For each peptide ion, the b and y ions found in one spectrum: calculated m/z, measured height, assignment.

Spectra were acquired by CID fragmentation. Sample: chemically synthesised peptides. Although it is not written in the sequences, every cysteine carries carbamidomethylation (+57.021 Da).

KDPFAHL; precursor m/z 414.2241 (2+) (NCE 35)
132.102, 0.020 [y1]
244.129, 0.160 [b2]
269.161, 0.090 [y2]
292.663, 0.040 [y5 2+]
340.198, 0.130 [y3]
341.182, 0.050 [b3]
348.677, 0.630 [b6 2+]
350.177, 0.020 [y6 2+]
487.266, 0.030 [y4]
488.250, 0.030 [b4]
559.287, 0.130 [b5]
584.319, 1.000 [y5]
696.346, 0.090 [b6]
699.346, 0.390 [y6]

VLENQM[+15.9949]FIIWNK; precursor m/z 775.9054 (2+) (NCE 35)
261.156, 0.150 [y2]
342.202, 0.030 [b3]
447.235, 0.890 [y3]
456.245, 0.030 [b4]
484.257, 0.020 [y7 2+]
548.286, 0.020 [y8 2+]
560.319, 1.000 [y4]
584.304, 0.050 [b5]
605.308, 0.130 [y9 2+]
669.829, 0.300 [y10 2+]
673.403, 0.190 [y5]
726.371, 0.100 [y11 2+]
731.339, 0.150 [b6]
820.472, 0.190 [y6]
878.408, 0.080 [b7]
967.507, 0.160 [y7]
991.492, 0.440 [b8]
1095.566, 0.110 [y8]
1104.576, 0.640 [b9]
1209.609, 0.260 [y9]
1290.655, 0.220 [b10]
1338.651, 0.160 [y10]
1404.698, 0.100 [b11]

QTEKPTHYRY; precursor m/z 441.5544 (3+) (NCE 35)
418.706, 0.500 [y6 2+]
482.754, 1.000 [y7 2+]
547.275, 0.500 [y8 2+]